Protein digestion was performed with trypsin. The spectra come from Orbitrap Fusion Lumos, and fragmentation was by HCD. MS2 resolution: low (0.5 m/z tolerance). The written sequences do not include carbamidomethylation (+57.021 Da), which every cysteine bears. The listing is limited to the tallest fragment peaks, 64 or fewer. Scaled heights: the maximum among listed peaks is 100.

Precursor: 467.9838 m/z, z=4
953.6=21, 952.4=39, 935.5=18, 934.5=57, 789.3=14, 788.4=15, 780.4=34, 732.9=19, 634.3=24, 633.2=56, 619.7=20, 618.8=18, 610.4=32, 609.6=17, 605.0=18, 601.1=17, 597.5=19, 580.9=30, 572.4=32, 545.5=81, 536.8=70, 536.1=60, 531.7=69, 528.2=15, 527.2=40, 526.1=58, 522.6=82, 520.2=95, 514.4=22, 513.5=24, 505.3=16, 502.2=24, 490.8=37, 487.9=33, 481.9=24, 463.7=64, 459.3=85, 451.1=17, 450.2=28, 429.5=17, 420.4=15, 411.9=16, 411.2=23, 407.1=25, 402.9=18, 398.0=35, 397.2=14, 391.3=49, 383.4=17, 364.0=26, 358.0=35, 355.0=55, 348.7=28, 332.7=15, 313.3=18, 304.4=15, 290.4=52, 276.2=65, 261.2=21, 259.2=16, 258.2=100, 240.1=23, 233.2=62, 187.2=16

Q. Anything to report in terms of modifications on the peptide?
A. Nope.

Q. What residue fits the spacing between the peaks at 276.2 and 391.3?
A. The peaks are 115.1 apart, matching aspartate (D) with residue mass 115.0.

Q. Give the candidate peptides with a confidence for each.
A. ESDRHTLLHFLEDEK
Certainty: very high
Close rivals: nothing close

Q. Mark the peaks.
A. y2 276.2, b5^2+ 313.3, b9^3+ or b6^2+ 364.0, y3 391.3, b7-H2O^2+ 411.2, b7^2+ 420.4, y7^2+ 459.3, precursor-H2O^4+ 463.7, y4-H2O 502.2, y12^3+ 513.5, y4 520.2, b9^2+ 545.5, y9^2+ 572.4, y14^3+ 580.9, b10^2+ 618.8, y5 633.2, y5 isotope 634.3, y6 780.4, b13-H2O^2+ 788.4, b8 952.4, b8 isotope 953.6

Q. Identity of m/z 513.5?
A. The signal at m/z 513.5 corresponds to y12^3+, namely the last 12 residues (RHTLLHFLEDEK), charge 3+.

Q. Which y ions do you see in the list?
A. y2, y3, y4, y5, y6, y7, y9, y12 and y14.

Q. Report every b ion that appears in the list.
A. b5, b7, b8, b9 and b10.